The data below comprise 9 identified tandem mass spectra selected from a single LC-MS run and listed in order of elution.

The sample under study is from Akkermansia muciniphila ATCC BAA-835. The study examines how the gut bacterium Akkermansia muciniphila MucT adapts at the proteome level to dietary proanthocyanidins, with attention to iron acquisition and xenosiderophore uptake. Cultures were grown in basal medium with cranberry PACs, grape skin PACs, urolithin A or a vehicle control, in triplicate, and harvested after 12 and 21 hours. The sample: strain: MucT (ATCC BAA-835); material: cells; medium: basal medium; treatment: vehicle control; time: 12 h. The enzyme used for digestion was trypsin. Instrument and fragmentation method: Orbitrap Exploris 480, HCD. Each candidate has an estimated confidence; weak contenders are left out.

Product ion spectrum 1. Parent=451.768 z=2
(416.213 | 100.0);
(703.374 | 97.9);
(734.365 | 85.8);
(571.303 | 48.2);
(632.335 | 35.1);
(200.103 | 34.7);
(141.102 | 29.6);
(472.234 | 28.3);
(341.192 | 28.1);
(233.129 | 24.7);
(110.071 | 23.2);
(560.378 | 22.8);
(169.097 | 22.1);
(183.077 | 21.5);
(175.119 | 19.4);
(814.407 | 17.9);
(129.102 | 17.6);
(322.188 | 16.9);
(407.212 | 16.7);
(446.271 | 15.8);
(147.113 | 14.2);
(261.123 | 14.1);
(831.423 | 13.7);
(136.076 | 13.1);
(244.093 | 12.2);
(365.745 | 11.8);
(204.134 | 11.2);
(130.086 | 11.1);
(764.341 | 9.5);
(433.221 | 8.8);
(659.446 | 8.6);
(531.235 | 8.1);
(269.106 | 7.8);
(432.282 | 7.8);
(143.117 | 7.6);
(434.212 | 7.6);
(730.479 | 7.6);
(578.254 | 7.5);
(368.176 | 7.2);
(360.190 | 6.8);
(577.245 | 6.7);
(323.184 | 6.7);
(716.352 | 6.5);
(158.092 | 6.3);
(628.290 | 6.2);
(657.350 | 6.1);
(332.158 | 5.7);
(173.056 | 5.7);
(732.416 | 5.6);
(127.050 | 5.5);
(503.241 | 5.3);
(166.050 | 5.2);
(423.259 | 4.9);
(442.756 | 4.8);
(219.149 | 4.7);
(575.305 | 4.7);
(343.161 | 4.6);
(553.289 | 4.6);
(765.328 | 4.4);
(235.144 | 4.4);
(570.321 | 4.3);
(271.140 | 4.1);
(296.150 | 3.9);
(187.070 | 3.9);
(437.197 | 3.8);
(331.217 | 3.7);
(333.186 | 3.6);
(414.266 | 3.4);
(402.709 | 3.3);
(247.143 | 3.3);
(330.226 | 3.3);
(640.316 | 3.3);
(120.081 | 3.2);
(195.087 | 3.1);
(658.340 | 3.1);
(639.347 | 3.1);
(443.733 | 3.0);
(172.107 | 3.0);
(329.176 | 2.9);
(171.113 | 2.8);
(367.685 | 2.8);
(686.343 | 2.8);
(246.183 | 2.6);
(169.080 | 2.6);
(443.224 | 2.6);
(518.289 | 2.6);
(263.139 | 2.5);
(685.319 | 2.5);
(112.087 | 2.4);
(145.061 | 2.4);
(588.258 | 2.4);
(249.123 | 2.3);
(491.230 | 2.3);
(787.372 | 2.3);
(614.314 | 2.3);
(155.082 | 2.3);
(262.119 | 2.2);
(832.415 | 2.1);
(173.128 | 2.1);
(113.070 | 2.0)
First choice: GDAVKVSVK, good
Residues whose order the peaks leave open: none
Labelled peaks: y1 +K 147.113; y2 +V 246.183; y4 +VS 432.282; y5 +K 560.378; y6 +V 659.446; y6²⁺ 330.226; y7 +A 730.479; y7²⁺ 365.745; y8²⁺ +D 423.259; b2 +GD 173.056; b3 +A 244.093; b4 +V 343.161; b6 +KV 570.321; b7 +S 657.350; y1-H2O 129.102; y1-NH3 130.086; y4-H2O 414.266; b7-H2O 639.347; a2 145.061
Likely also present: APYVMHGK/2 at m/z 451.73, with b2 169.097; y2 204.134; b3 332.158; y3 341.192; y4 472.234; y5 571.303; y6 734.365; y7 831.423

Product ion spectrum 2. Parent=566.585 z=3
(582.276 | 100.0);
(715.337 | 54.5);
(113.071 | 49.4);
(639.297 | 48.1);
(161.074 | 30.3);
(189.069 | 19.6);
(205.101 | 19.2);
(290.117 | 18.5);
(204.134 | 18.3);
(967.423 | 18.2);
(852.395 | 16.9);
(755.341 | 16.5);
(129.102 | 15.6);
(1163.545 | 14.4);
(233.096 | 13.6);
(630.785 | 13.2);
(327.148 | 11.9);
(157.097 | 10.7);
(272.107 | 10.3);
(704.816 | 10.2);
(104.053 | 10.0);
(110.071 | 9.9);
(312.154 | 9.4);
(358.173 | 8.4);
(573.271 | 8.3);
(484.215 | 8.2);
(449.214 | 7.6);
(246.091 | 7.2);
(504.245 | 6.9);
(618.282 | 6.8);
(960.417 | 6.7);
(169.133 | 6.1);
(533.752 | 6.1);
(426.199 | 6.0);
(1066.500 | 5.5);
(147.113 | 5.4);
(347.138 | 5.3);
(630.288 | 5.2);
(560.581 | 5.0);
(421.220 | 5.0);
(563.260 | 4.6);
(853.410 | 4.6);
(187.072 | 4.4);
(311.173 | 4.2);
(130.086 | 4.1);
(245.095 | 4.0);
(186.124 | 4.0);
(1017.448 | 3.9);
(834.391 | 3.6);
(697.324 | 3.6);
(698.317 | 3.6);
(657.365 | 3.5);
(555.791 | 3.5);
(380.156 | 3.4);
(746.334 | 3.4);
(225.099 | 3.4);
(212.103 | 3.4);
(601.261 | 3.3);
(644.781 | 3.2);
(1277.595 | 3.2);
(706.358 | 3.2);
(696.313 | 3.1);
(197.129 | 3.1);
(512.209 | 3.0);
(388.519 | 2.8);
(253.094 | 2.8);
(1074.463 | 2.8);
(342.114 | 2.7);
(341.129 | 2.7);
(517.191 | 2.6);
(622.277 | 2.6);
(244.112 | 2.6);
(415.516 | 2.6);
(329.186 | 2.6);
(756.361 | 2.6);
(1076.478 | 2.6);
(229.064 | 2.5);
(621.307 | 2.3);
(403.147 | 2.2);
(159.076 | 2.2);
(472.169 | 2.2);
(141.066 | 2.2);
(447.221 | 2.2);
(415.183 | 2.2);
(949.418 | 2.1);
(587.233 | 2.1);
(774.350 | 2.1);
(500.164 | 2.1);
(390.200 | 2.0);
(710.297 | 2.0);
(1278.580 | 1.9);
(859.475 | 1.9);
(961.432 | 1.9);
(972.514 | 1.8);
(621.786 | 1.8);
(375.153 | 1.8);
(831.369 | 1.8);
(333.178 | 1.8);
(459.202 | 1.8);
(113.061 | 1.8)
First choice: GMTMNPVDHPNGGGEGK, firm
Residues whose order the peaks leave open: G1-M2
Labelled peaks: y1 +K 147.113; y2 +G 204.134; y3 +E 333.178; y4 +G 390.200; y5 +G 447.221; y6 +G 504.245; y7 +N 618.282; y8 +P 715.337; y8²⁺ 358.173; y9 +H 852.395; y10 +D 967.423; y10²⁺ 484.215; y11 +V 1066.500; y11²⁺ 533.752; y12 +P 1163.545; y12²⁺ 582.276; y13 +N 1277.595; y13²⁺ 639.297; y14²⁺ +M 704.816; y15²⁺ +T 755.341; b2 +GM 189.069; b3 +T 290.117; y1-H2O 129.102; y1-NH3 130.086; y2-H2O 186.124; y6-NH3²⁺ 244.112; y7-NH3 601.261; y8-H2O 697.324; y8-NH3 698.317; y9-H2O 834.391; y10-H2O 949.418; y12-H2O²⁺ 573.271; y13-H2O²⁺ 630.288; y13-NH3²⁺ 630.785; y15-H2O²⁺ 746.334; b3-H2O 272.107; b4-H2O 403.147; b5-H2O 517.191; a2 161.074; precursor-H2O³⁺ 560.581; int. GE-CO 159.076; int. PV-CO 169.133; int. GE 187.072; int. PV 197.129; int. MT-CO 205.101; int. NP 212.103; int. DH-CO 225.099; int. MT 233.096; int. MN 246.091; int. DH 253.094; int. NPV 311.173; int. PVD 312.154; int. TMN 347.138; int. NPVD 426.199; int. PVDH 449.214; int. PNGGGE 512.209; imm. M 104.053; imm. H 110.071

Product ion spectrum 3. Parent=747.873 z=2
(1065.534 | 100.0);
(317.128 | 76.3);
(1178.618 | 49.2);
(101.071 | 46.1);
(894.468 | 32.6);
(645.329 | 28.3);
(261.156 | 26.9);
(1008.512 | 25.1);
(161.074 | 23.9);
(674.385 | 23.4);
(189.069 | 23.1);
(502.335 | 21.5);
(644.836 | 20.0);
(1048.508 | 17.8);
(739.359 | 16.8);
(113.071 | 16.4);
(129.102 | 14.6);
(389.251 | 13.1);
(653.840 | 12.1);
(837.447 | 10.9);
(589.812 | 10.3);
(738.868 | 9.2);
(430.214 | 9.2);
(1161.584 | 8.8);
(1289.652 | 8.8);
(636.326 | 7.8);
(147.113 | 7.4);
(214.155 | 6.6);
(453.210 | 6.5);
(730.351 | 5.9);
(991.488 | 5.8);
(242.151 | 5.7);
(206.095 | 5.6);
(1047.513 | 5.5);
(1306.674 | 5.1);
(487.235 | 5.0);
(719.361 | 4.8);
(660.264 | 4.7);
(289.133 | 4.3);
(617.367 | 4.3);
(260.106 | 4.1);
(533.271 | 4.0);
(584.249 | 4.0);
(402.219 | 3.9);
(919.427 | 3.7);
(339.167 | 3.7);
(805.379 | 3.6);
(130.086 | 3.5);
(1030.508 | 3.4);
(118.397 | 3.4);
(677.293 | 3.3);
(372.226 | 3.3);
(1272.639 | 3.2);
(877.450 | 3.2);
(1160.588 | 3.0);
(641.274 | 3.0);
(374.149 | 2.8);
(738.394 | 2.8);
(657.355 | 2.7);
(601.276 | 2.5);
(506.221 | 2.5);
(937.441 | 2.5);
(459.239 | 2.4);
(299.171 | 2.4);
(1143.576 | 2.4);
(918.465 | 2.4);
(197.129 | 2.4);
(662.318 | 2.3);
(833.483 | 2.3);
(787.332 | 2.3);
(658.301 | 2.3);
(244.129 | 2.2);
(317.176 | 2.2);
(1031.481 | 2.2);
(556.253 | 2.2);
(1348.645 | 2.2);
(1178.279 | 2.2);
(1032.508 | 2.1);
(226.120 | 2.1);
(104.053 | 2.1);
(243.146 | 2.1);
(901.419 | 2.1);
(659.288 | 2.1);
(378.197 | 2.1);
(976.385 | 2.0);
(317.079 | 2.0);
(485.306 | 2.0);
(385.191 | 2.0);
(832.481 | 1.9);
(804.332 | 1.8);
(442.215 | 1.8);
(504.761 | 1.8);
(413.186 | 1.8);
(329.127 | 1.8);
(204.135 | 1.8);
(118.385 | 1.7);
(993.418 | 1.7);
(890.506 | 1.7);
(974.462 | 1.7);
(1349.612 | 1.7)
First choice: GMQLGNGYGDLKNK, firm
Residues whose order the peaks leave open: none
Labelled peaks: y1 +K 147.113; y2 +N 261.156; y3 +K 389.251; y4 +L 502.335; y5 +D 617.367; y6 +G 674.385; y7 +Y 837.447; y8 +G 894.468; y9 +N 1008.512; y9²⁺ 504.761; y10 +G 1065.534; y10²⁺ 533.271; y11 +L 1178.618; y11²⁺ 589.812; y12 +Q 1306.674; y12²⁺ 653.840; y13²⁺ +M 719.361; b2 +GM 189.069; b3 +Q 317.128; b4 +L 430.214; b5 +G 487.235; b6 +N 601.276; b7 +G 658.301; b10 +YGD 993.418; y1-H2O 129.102; y1-NH3 130.086; y2-H2O 243.146; y2-NH3 244.129; y3-NH3 372.226; y4-NH3 485.306; y6-NH3 657.355; y8-NH3 877.450; y9-NH3 991.488; y10-H2O 1047.513; y10-NH3 1048.508; y11-NH3 1161.584; y12-NH3 1289.652; y12-H2O²⁺ 644.836; y12-NH3²⁺ 645.329; b4-NH3 413.186; b6-NH3 584.249; b7-NH3 641.274; b8-NH3 804.332; b10-NH3 976.385; a2 161.074; a3 289.133; a4 402.219; a5 459.239; precursor-H2O²⁺ 738.868; precursor-NH3²⁺ 739.359; int. QL-CO 214.155; int. QL 242.151; int. MQ 260.106; int. QLG 299.171; imm. Q 101.071; imm. M 104.053

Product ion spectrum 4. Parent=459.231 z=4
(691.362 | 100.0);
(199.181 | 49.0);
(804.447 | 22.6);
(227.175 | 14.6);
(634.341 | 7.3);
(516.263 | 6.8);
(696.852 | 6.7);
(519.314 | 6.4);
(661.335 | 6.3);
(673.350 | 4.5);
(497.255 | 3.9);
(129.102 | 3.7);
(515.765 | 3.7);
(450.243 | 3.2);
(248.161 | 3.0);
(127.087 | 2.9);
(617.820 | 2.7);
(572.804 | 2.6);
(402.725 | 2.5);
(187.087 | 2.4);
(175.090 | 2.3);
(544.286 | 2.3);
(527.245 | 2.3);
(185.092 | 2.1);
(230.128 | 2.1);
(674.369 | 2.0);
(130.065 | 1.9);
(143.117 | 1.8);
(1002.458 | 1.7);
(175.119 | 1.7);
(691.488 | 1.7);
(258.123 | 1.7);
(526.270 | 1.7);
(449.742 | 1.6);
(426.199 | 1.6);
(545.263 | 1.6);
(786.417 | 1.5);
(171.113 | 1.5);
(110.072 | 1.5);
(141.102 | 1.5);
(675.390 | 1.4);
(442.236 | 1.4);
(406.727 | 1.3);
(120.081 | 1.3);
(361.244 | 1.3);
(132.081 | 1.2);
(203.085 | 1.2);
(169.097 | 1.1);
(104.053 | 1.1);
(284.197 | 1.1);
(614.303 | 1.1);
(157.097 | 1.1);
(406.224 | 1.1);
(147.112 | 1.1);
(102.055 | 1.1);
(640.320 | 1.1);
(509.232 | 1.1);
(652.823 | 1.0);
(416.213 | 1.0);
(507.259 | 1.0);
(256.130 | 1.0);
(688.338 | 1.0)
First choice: AWSPASFGDGKSPSQRR, good
Residues whose order the peaks leave open: A1-W2, G8-R16
Labelled peaks: y1 +R 175.119; y10²⁺ 544.286; y11²⁺ +F 617.820; y12²⁺ +S 661.335; y13²⁺ +A 696.852; y14³⁺ +P 497.255; y15³⁺ +S 526.270; b2 +AW 258.123; y8-NH3²⁺ 449.742; y9-NH3²⁺ 507.259; y12-NH3²⁺ 652.823; y13-NH3²⁺ 688.338; a2 230.128; imm. F 120.081

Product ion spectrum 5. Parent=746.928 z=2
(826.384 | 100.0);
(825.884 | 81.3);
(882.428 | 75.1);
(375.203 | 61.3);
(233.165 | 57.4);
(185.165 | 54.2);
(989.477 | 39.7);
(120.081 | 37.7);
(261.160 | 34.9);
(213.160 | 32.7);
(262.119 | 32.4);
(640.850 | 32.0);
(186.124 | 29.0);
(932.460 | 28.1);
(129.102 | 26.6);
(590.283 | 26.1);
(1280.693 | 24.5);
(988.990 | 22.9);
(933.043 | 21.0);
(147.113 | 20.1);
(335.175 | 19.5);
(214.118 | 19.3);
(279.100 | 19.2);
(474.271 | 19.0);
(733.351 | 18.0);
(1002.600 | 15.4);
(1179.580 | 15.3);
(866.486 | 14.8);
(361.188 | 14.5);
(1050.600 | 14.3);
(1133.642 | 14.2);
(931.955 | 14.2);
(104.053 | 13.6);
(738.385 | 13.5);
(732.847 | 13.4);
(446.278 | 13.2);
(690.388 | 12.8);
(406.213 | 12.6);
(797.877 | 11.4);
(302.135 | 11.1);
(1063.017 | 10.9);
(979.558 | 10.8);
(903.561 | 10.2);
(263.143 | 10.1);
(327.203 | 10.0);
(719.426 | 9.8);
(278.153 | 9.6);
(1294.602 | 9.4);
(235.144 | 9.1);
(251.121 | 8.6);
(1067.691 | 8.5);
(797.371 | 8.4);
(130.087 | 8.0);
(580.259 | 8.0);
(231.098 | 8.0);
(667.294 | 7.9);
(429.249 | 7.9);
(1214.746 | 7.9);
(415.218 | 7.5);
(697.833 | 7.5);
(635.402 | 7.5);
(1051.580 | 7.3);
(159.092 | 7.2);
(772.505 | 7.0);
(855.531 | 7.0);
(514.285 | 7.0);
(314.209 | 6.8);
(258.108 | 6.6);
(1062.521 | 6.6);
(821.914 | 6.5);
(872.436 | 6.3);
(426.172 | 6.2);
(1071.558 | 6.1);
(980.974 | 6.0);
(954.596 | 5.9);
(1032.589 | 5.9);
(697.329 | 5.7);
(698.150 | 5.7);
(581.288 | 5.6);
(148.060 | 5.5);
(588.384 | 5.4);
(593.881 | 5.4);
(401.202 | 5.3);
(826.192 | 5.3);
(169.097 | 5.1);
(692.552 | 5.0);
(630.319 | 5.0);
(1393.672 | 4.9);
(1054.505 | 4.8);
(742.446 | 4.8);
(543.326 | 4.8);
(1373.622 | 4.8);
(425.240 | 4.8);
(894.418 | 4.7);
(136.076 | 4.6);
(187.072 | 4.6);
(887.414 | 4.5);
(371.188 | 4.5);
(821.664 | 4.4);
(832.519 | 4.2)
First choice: IVTEALKKALFME, firm
Residues whose order the peaks leave open: K8-A9
Labelled peaks: y1 +E 148.060; y2 +M 279.100; y3 +F 426.172; y6 +KAL 738.385; y7 +K 866.486; y8 +L 979.558; y9 +A 1050.600; y11 +TE 1280.693; y11²⁺ 640.850; y12²⁺ +V 690.388; b2 +IV 213.160; b3 +T 314.209; b5 +EA 514.285; b9 954.596; b10 +L 1067.691; b11 +F 1214.746; y6-NH3²⁺ 361.188; y9-H2O 1032.589; b4-H2O 425.240; a2 185.165; int. TEA 302.135; int. VTEA 401.202; int. TEAL 415.218; imm. M 104.053; imm. F 120.081

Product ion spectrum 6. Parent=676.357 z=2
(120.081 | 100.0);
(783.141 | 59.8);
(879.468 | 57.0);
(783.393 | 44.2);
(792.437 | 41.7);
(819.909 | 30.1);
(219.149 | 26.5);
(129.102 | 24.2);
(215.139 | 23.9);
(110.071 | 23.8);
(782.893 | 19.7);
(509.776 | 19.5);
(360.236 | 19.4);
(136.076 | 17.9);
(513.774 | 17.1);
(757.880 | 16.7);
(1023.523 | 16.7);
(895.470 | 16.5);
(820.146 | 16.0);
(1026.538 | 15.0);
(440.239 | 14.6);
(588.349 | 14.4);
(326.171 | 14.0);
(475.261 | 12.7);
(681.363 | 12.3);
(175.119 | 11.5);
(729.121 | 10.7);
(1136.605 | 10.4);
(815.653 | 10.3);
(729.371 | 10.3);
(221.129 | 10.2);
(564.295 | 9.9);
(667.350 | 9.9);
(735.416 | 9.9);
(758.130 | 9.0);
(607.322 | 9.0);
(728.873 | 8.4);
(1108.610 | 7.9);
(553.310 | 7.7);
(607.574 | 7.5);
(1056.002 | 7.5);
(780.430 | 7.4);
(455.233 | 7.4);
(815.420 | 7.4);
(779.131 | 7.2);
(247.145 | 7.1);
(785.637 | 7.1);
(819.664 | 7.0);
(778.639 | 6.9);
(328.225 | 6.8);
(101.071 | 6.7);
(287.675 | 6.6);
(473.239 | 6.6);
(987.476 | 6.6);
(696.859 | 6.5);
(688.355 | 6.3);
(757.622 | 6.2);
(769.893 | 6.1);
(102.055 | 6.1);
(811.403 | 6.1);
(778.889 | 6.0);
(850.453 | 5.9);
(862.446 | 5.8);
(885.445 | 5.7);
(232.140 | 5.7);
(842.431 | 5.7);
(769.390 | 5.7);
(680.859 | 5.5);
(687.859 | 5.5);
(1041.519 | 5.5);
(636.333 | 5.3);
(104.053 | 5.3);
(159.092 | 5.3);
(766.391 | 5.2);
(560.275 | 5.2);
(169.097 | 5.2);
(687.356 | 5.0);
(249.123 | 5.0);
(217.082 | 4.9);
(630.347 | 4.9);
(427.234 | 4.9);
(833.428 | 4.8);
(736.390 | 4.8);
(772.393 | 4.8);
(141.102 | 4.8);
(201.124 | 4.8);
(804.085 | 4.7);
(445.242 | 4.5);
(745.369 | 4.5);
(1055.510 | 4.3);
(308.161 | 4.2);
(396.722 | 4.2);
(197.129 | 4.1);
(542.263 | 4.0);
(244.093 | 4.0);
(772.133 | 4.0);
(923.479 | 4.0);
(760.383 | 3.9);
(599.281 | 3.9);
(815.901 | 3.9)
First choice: (pyro)-QLTFSGFLDKGR, firm
Residues whose order the peaks leave open: Q1-L2
Labelled peaks: y1 +R 175.119; y2 +G 232.140; y3 +K 360.236; y4 +D 475.261; y5 +L 588.349; y6 +F 735.416; y7 +G 792.437; y7²⁺ 396.722; y8 +S 879.468; y8²⁺ 440.239; y9 +F 1026.538; y9²⁺ 513.774; y10²⁺ +T 564.295; b3 +(pyro)-QLT 326.171; b4 +F 473.239; b5 +S 560.275; y8-NH3 862.446; b3-H2O 308.161; b4-H2O 455.233; b5-H2O 542.263; b6-H2O 599.281; a2 197.129; a4 445.242; precursor-H2O²⁺ 667.350; imm. Q 101.071; imm. F 120.081

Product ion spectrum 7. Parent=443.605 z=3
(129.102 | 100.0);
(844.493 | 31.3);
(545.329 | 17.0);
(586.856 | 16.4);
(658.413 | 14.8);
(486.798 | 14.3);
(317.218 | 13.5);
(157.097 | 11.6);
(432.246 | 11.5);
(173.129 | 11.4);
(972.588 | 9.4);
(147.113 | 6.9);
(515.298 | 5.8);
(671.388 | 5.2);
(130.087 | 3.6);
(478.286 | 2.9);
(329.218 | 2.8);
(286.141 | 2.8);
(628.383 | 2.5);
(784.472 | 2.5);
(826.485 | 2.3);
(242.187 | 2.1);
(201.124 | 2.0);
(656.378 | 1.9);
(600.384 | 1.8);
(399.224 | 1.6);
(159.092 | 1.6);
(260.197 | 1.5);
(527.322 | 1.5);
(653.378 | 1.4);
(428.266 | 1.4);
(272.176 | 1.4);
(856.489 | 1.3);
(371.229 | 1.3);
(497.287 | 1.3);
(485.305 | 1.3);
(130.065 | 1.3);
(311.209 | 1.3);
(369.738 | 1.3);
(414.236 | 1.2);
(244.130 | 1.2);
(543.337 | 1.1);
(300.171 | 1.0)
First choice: GVSLKWILDGLK, firm
Residues whose order the peaks leave open: G1-V2
Labelled peaks: y1 +K 147.113; y2 +L 260.197; y3 +G 317.218; y4 +D 432.246; y5 +L 545.329; y6 +I 658.413; y7 +W 844.493; y8 +K 972.588; y8²⁺ 486.798; y9²⁺ +L 543.337; y10²⁺ +S 586.856; b2 +GV 157.097; b3 +S 244.130; b5 +LK 485.305; b6 +W 671.388; b7 +I 784.472; y1-NH3 130.087; y2-H2O 242.187; y4-H2O 414.236; y5-H2O 527.322; y7-H2O 826.485; y8-NH3²⁺ 478.286; b6-H2O 653.378; a2 129.102; int. SL-CO 173.129; int. SL 201.124; int. WI-CO 272.176; int. LDG 286.141; int. WI 300.171; int. SLK-H2O 311.209; int. SLK 329.218; int. ILDG 399.224; int. LKW 428.266; int. SLKW 515.298; imm. W 159.092

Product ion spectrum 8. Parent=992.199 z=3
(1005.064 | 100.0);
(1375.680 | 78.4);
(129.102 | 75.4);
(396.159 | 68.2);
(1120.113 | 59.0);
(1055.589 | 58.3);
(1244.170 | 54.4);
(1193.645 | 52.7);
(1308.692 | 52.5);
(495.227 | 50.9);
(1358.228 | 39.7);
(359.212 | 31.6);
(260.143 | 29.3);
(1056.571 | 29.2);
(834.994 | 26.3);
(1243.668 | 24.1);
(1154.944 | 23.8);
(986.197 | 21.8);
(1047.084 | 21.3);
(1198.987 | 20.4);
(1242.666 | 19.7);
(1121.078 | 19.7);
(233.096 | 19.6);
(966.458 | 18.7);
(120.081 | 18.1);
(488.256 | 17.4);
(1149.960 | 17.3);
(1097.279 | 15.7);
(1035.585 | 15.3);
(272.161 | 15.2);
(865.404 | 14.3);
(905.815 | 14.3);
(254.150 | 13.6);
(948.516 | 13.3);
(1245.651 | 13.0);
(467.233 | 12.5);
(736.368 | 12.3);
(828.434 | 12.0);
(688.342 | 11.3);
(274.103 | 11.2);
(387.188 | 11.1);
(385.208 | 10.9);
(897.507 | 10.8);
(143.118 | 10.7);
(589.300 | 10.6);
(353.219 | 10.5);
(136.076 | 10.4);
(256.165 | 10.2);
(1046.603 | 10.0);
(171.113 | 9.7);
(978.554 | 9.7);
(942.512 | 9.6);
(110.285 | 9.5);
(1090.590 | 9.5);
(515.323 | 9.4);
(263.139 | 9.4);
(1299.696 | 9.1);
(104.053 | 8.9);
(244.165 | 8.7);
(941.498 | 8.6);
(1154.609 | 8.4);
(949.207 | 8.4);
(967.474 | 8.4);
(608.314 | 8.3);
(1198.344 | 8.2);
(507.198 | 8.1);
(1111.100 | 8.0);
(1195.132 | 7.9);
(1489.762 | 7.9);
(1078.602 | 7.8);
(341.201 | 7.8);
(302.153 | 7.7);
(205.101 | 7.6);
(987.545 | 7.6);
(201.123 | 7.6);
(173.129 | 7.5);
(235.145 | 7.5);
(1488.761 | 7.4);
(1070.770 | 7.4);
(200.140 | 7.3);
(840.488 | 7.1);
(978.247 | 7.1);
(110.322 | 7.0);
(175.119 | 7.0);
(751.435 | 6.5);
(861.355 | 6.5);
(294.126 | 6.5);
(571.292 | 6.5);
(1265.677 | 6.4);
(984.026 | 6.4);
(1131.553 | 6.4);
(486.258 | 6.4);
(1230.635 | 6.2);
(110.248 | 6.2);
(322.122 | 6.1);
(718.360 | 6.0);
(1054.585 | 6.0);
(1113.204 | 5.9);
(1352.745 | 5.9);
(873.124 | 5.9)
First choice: MKVETFETPQDAAKALAGEVAELIRTR, good
Residues whose order the peaks leave open: P9-D11, A12-T26
Labelled peaks: y1 +R 175.119; y16²⁺ 834.994; y19²⁺ +PQD 1005.064; y20²⁺ +T 1055.589; y21²⁺ +E 1120.113; y22²⁺ +F 1193.645; y23²⁺ +T 1244.170; y24²⁺ +E 1308.692; y25²⁺ +V 1358.228; y25³⁺ 905.815; y26³⁺ +K 948.516; b2 +MK 260.143; b3 +V 359.212; b4 +E 488.256; b5 +T 589.300; b6 +F 736.368; b7 +E 865.404; b8 +T 966.458; y20-NH3²⁺ 1047.084; y21-H2O²⁺ 1111.100; y24-H2O²⁺ 1299.696; b3-H2O 341.201; b5-H2O 571.292; b6-H2O 718.360; precursor-H2O³⁺ 986.197; int. VA-CO 143.118; int. VA 171.113; int. AK 200.140; int. ALA 256.165; imm. M 104.053; imm. F 120.081
Likely also present: TMYVIPFCMGPLDSPLAK/2 at m/z 992.00, with b2 233.096; b3 396.159; b4 495.227; y5 515.323; b5 608.314; y8 840.488; y9 897.507; y11 1131.553; y13 1375.680; y14 1488.761

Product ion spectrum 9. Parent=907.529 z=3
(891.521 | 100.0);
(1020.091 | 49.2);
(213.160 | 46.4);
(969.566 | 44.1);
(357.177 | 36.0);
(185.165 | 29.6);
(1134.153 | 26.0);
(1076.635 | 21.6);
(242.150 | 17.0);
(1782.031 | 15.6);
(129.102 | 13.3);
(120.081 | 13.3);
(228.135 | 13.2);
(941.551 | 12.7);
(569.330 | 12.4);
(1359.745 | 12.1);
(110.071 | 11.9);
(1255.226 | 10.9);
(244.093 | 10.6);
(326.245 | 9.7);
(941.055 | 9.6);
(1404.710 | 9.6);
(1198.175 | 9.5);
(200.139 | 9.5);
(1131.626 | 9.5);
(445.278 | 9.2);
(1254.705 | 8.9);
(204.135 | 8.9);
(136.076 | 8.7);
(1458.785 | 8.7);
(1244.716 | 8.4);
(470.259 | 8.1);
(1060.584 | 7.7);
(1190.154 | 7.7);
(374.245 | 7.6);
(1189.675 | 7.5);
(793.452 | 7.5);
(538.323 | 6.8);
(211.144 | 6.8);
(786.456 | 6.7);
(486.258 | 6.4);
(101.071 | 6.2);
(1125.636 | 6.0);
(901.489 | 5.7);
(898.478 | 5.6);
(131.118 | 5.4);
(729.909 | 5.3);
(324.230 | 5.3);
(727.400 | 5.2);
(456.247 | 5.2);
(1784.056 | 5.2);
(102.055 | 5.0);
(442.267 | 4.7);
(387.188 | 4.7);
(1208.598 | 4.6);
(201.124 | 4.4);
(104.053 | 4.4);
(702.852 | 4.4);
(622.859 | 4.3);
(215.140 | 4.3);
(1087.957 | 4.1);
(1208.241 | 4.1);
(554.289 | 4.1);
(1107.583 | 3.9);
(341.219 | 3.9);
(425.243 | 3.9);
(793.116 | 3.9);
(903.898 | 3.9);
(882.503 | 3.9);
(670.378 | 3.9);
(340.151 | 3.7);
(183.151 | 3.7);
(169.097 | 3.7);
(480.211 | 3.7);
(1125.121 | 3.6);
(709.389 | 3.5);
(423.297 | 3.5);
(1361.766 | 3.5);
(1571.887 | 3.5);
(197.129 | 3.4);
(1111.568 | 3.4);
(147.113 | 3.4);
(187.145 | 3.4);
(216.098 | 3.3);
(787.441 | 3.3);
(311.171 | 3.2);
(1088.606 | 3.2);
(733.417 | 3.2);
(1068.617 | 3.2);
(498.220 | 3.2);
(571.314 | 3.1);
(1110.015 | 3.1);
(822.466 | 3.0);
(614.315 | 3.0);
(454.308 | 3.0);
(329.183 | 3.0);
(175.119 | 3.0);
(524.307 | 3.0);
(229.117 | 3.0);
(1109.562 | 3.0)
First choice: IVLQDLTGVPLLVDLAAMRSAVAGLGK, firm
Residues whose order the peaks leave open: I1-V2, P10-L11, A17-V22, G24-L25
Labelled peaks: y1 +K 147.113; y2 +G 204.135; y4 +GL 374.245; y5 +A 445.278; y11 1060.584; y12 +A 1131.626; y13 +L 1244.716; y13²⁺ 622.859; y14 +D 1359.745; y15²⁺ +V 729.909; y16 +L 1571.887; y16²⁺ 786.456; y18 +PL 1782.031; y18²⁺ 891.521; y19²⁺ +V 941.055; y20²⁺ +G 969.566; y21²⁺ +T 1020.091; y22²⁺ +L 1076.635; y23²⁺ +D 1134.153; y24²⁺ +Q 1198.175; y25²⁺ +L 1254.705; b2 +IV 213.160; b3 +L 326.245; b4 +Q 454.308; b5 +D 569.330; y1-H2O 129.102; y23-NH3²⁺ 1125.636; y24-NH3²⁺ 1189.675; b8-H2O 822.466; a2 185.165; int. PL-CO 183.151; int. LT-CO 187.145; int. VP 197.129; int. DL-CO 201.124; int. PL 211.144; int. LT 215.140; int. QD-CO 216.098; int. VAG 228.135; int. DL 229.117; int. LQ 242.150; int. QD 244.093; int. PLL 324.230; int. SAVA 329.183; int. VLQ 341.219; int. LQD 357.177; int. DLTG 387.188; int. VPLL 423.297; int. VLQD 456.247; int. LQDL 470.259; int. PLLVD 538.323; imm. Q 101.071; imm. M 104.053; y19²⁺+i 941.551